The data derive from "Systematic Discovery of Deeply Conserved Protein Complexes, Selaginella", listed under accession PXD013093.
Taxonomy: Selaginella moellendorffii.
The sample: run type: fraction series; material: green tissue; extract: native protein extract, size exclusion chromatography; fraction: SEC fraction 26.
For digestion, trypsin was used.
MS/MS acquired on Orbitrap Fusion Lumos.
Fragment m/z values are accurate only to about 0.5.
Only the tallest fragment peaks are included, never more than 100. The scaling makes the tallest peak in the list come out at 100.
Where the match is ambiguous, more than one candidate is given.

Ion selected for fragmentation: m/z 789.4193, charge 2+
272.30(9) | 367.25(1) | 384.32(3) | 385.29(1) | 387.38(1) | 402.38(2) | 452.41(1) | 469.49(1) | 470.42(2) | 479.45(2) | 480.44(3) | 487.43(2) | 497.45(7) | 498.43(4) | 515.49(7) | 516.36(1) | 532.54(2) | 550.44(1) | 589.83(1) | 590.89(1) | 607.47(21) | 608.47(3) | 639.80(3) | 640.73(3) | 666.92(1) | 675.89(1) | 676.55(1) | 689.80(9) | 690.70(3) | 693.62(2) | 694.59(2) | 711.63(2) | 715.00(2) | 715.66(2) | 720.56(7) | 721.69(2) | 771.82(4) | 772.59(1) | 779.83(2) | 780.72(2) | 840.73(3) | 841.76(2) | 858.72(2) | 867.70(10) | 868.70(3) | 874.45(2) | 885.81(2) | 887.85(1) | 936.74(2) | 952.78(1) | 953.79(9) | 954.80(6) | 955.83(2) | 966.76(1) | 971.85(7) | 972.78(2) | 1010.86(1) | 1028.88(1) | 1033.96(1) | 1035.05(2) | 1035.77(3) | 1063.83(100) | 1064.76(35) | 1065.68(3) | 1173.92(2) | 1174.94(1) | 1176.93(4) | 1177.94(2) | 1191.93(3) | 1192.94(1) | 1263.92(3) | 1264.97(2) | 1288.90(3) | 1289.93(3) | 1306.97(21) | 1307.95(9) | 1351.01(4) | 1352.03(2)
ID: LNSSLPVFIGYDPR
How sure: 0.99
Close rivals: none
Molecular formula: C73H112N18O21
Precursor error: -0.6 ppm
Intensity explained: 75%
Backbone bonds with an ion: 9 of 13
Residues the ladder does not order: L1-N2, P6-V7, G10-Y11, P13-R14
Assigned peaks: 272.30 = y2+, 384.32 = b4-H2O+, 487.43 = a5+, 497.45 = b5-H2O+, 515.49 = b5+, 516.36 = b5+ 13C, 607.47 = y5+, 608.47 = y5+ 13C, 694.59 = b7-NH3+, 711.63 = b7+, 720.56 = y6+, 721.69 = y6+ 13C, 780.72 = precursor-H2O++, 840.73 = b8-H2O+, 858.72 = b8+, 867.70 = y7+, 868.70 = y7+ 13C, 953.79 = b9-H2O+, 971.85 = b9+, 972.78 = b9+ 13C, 1063.83 = y9+, 1064.76 = y9+ 13C, 1176.93 = y10+, 1177.94 = y10+ 13C, 1191.93 = b11+, 1192.94 = b11+ 13C, 1263.92 = y11+, 1264.97 = y11+ 13C, 1288.90 = b12-H2O+, 1306.97 = b12+, 1307.95 = b12+ 13C, 1351.01 = y12+, 1352.03 = y12+ 13C